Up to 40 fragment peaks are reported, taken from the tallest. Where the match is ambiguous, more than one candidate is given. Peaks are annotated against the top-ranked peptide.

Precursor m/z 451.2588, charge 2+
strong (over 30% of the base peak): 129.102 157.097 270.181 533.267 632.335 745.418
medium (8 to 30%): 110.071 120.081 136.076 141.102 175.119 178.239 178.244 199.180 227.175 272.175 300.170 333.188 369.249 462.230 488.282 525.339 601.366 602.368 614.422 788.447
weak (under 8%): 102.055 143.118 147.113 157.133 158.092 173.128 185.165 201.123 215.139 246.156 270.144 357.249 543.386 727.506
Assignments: y1 at 175.119, y3 at 333.188, y4 at 462.230, y5 at 533.267, y6 at 632.335, y7 at 745.418, b1 at 157.097, b2 at 270.181, b3 at 369.249, y1-NH3 at 158.092, a1 at 129.102, imm E at 102.055
Match: [+43.0058]-ILVAEGTR, 90%
Modifications: carbamylation on the N-terminus; Chemical formula: C38H68N12O13; Calculated mass: 900.5029 Da; Explained intensity: 63%; Backbone bonds with an ion: 6 of 7; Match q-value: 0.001; Source protein: Dihydrolipoyllysine-residue acetyltransferase component of pyruvate dehydrogenase complex, mitochondrial (DLAT, P10515); Location: 148-155; Taxon: Homo sapiens; Order taken from the database: G6-T7

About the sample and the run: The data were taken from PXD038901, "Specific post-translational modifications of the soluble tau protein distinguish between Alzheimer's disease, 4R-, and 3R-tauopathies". Sampled organism(s): Homo sapiens. Sample conditions: material: post mortem brain cortex. Proteins were subjected to digestion with trypsin. Setup: Orbitrap Fusion Lumos, HCD.